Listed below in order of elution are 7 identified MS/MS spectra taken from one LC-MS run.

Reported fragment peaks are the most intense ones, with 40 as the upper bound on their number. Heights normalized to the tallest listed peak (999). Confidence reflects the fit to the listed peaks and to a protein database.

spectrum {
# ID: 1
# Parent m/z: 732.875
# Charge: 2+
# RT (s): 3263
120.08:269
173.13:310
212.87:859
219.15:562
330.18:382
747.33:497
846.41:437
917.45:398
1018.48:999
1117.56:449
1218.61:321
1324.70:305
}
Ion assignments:
mz,ion
120.08,imm. F
219.15,a2
330.18,b3-H2O
747.33,y7
846.41,y8
917.45,y9
1018.48,y10
1117.56,y11
1218.61,y12
First choice: FVTVTAVTGNENGR
Estimated probability: 0.90
Backbone bonds with an ion: 6 of 13
Neutral mass: 1463.735 Da

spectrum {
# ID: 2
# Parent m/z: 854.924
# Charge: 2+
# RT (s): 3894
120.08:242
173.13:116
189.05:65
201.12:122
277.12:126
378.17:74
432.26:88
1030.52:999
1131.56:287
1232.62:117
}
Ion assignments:
mz,ion
120.08,imm. F
173.13,a2
201.12,b2
277.12,internal-FE
378.17,internal-FET
432.26,y3
1030.52,y9
1131.56,y10
1232.62,y11
First choice: SLFETTPLSDADKER
Estimated probability: 0.90
Backbone bonds with an ion: 5 of 14
Neutral mass: 1707.833 Da

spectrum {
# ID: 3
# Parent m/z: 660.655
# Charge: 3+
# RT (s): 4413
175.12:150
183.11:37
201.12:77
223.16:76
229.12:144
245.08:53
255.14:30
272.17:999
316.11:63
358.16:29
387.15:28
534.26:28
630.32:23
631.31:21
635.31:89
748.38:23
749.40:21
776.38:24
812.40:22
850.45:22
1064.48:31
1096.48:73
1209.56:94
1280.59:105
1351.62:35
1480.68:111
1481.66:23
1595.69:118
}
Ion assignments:
mz,ion
175.12,y1
201.12,a2
229.12,b2
245.08,internal-DE
255.14,y2-NH3
272.17,y2
316.11,internal-DEA
358.16,b3
387.15,internal-DEAA
776.38,y13 2+
First choice: IDEAALATRYESLC[Carbamidomethyl]DPR
Estimated probability: 0.90
Backbone bonds with an ion: 5 of 16
Neutral mass: 1978.943 Da

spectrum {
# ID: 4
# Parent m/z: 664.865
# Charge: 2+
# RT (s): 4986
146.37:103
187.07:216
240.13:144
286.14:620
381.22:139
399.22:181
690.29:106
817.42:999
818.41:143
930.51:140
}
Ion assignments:
mz,ion
187.07,b2
286.14,b3
381.22,b4-H2O
399.22,b4
817.42,y7
930.51,y8
First choice: EGVIIPWTTQGK
Estimated probability: 0.90
Backbone bonds with an ion: 4 of 11
Neutral mass: 1327.715 Da

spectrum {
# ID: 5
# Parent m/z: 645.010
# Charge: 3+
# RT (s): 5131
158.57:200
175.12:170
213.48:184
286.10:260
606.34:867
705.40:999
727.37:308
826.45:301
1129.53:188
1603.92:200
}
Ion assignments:
mz,ion
175.12,y1
606.34,y5
705.40,y6
727.37,b7
826.45,b8
First choice: RADEVVGVSESVVGFVQR
Estimated probability: 0.90
Backbone bonds with an ion: 5 of 17
Neutral mass: 1932.008 Da

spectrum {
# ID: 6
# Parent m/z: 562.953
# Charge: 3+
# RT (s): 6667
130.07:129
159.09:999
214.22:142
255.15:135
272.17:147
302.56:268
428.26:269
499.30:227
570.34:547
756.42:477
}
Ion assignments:
mz,ion
159.09,imm. W
255.15,y2-NH3
272.17,y2
428.26,y4
499.30,y5
570.34,y6
756.42,y7
First choice: C[Carbamidomethyl]GAVMVEALWAAGVPR
Estimated probability: 0.90
Backbone bonds with an ion: 5 of 15
Neutral mass: 1685.837 Da

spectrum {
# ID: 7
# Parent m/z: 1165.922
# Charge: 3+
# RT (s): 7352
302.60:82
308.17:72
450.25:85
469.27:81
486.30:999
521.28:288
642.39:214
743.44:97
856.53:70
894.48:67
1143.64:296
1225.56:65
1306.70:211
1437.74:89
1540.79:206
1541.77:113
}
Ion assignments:
mz,ion
308.17,b3
450.25,b5
469.27,y4-NH3
486.30,y4
521.28,b6
642.39,y6
743.44,y7
856.53,y8
894.48,b9
1143.64,y11
1306.70,y12
1437.74,b14
1540.79,y14
First choice: AVHAAAPYLTDDLVQENFSFYGTELTGVPTIR
Estimated probability: 0.90
Backbone bonds with an ion: 12 of 31
Neutral mass: 3494.744 Da

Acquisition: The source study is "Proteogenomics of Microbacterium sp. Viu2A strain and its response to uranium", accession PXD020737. Sample origin: Microbacterium sp. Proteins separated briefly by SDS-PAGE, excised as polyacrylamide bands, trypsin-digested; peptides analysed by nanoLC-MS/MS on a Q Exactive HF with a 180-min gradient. Experimental condition: strain: Viu2A. For digestion, trypsin was used. The instrument used was Q Exactive HF.